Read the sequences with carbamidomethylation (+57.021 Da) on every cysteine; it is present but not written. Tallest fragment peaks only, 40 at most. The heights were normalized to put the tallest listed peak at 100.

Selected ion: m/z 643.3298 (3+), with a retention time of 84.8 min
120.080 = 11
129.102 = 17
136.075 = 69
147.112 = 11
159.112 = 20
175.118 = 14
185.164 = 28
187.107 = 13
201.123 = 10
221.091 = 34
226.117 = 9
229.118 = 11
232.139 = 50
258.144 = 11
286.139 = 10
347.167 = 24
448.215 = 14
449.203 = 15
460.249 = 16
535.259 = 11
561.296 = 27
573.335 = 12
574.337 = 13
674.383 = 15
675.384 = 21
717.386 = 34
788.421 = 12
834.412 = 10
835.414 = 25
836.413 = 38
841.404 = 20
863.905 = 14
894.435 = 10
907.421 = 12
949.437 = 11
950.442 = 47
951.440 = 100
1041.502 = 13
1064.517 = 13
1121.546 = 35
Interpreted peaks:
mz,ion
175.12,y1
232.14,y2
347.17,y3
448.22,y4
561.30,y5
717.39,y7
788.42,y8
841.40,b8
535.26,b10(2+)
286.14,int. DLG
Best match: KPNTDDLGLDAAGVITDGR
P(correct): 99%
Molecular formula: C80H134N24O31; Calculated monoisotopic mass: 1926.9647 Da; Mass error: +1.5 ppm; Share of listed intensity explained: 25%; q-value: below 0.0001; Observed mass: 1926.968 Da; Order not fixed by the main ion series: K1-G8, L9-D10, G13-V14
Likely co-fragmented peptide: YGIDCTLIDGR/2 at m/z 641.81, with b2 221.09, b4 449.20, y4 460.25, y5 573.34, y6 674.38, y7 834.41, y8 949.44

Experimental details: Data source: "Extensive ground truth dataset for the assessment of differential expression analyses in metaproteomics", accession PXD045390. Cleaved with trypsin. Acquisition: HCD on Orbitrap Exploris 480.